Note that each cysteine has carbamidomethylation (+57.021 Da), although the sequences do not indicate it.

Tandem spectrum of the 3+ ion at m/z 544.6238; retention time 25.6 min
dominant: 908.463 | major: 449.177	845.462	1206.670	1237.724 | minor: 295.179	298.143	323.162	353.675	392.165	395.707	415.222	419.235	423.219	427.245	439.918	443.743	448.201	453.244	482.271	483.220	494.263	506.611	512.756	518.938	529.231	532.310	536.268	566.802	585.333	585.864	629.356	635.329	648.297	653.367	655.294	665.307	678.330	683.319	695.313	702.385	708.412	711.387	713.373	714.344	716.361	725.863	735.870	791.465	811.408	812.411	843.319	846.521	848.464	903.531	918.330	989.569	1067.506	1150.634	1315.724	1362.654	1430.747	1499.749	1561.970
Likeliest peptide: NPDVGLKPVW[+31.9898]YSPK - 40%; else anything else - 60%
Peak identities:
b5 483.220
y4 494.263
y13^3 506.611
y9-NH3^2 566.802
y11^2 653.367
y5-NH3 695.313
y6 811.408
y7 908.463
y10 1206.670

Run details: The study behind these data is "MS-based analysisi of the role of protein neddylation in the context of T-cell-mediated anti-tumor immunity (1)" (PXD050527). Taxonomy: Mus musculus. Conditions of this sample: extract: SDS-PAGE lane, in-gel tryptic digest. Digestion: trypsin. The mass spectrometer was timsTOF Pro.